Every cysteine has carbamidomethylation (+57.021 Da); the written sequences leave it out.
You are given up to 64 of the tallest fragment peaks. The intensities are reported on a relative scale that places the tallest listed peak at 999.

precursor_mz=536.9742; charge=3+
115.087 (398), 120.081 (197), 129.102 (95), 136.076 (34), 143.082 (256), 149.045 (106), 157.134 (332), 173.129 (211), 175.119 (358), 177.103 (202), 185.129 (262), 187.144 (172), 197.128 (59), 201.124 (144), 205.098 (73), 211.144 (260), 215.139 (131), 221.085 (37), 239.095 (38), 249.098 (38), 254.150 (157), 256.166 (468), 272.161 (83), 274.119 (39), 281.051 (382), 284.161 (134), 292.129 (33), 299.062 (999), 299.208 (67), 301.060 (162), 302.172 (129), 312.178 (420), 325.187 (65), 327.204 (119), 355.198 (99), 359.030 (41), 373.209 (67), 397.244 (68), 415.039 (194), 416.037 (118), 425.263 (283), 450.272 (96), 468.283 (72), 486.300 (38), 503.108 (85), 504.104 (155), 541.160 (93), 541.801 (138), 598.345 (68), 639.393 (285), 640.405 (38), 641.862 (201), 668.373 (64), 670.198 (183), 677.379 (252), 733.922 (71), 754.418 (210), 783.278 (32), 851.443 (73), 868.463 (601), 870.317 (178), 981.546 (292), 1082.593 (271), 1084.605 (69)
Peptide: AAIASLTLNDTLLHR
Posterior probability: 0.99
Other possibilities: n/a
PTMs: none
Calculated monoisotopic mass: 1607.8995 Da
Share of listed intensity explained: 61%
Backbone bonds with an ion: 12 of 14
Neutral mass: 1607.901 Da
Residues the ladder does not order: T11-L12
Interpreted peaks: a2 at 115.087 | b2 at 143.082 | AI-CO internal at 157.134 | SL-CO internal at 173.129 | y1 at 175.119 | AI internal at 185.129 | LT-CO internal at 187.144 | LT-H2O internal at 197.128 | SL internal at 201.124 | LT internal at 215.139 | IAS-H2O internal at 254.150 | b3 at 256.166 | IAS internal at 272.161 | SLT-H2O internal at 284.161 | a4 at 299.208 | SLT internal at 302.172 | y2 at 312.178 | b4 at 327.204 | ASLT internal at 373.209 | y3 at 425.263 | y9++ at 541.801 | y10++ at 598.345 | y5 at 639.393 | y11++ at 641.862 | y12-H2O++ at 668.373 | y12++ at 677.379 | y13++ at 733.922 | y6 at 754.418 | y7-NH3 at 851.443 | y7 at 868.463 | y8 at 981.546 | y9 at 1082.593

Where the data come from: Derived from Homo sapiens. Fragmentation: HCD.